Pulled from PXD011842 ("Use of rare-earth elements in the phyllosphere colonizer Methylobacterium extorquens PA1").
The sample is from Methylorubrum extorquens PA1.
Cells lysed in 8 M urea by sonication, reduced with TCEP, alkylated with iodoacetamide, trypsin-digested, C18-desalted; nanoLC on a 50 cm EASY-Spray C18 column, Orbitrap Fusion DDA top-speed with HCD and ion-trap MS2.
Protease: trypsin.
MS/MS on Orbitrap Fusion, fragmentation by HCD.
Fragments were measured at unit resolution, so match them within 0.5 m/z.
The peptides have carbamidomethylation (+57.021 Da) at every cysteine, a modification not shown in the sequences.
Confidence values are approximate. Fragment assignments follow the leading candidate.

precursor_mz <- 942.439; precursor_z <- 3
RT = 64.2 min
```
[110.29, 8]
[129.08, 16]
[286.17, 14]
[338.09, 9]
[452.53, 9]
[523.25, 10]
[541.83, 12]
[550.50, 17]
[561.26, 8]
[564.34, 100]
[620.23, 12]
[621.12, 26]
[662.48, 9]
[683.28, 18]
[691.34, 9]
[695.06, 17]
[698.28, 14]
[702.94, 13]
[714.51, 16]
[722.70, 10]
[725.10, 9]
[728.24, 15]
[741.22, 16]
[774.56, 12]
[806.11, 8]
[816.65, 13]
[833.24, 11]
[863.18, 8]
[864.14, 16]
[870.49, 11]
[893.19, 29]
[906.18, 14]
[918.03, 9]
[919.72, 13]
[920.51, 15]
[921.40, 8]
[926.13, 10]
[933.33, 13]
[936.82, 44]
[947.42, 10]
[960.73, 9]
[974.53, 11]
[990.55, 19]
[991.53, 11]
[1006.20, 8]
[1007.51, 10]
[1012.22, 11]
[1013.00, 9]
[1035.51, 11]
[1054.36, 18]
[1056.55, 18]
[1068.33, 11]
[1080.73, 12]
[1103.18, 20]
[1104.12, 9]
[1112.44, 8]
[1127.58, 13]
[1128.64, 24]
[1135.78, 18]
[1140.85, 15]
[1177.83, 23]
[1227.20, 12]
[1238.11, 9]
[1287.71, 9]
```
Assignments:
129.08: y1-H2O or b2^2
550.50: b14^3
561.26: b5
564.34: b10^2
620.23: y5
621.12: b11^2
691.34: y6
774.56: b13^2
918.03: y15^2
990.55: b9
991.53: b9 iso1
1068.33: y18^2
1103.18: b19^2
1127.58: b10
Shortlist:
- VRGFTQDDAHIFCTEDQLAAECLK selected as M+1	60%
- VRGFTQ(deam)DDAHIFCTEDQLAAECLK	15%
- something else	25%